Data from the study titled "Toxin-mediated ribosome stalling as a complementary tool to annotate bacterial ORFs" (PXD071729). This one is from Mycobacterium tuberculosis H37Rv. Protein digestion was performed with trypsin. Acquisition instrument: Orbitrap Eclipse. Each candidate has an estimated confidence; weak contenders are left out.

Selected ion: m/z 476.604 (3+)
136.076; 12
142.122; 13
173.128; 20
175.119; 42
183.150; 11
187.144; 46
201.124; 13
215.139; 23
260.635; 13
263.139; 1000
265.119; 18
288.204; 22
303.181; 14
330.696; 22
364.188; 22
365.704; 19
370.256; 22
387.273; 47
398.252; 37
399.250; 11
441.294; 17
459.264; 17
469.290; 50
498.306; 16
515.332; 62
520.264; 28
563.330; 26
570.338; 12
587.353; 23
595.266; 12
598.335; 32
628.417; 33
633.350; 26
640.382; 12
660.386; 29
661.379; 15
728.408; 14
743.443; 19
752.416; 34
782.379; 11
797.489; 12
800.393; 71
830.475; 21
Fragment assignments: y1 175.119 | y2 288.204 | a4 370.256 | y3 387.273 | b4 398.252 | a5 441.294 | b5 469.290 | y4-NH3 498.306 | y4 515.332 | a6 570.338 | b6 598.335 | y5 628.417 | y6 743.443 | b8-H2O 782.379 | b8 800.393 | y7 830.475
Peptide: RAGIAESDLQVIR [99%]
PTMs: none; Calculated monoisotopic mass: 1426.7892 Da; Bond coverage: 9 of 12; Observed mass: 1426.790 Da; Order not shown by the fragments: R1-I4
Likely co-fragmented peptide: HRPEIPIGVNIGK (3+), giving b4 520.264 | y6 587.353 | b5 633.350 | y8 797.489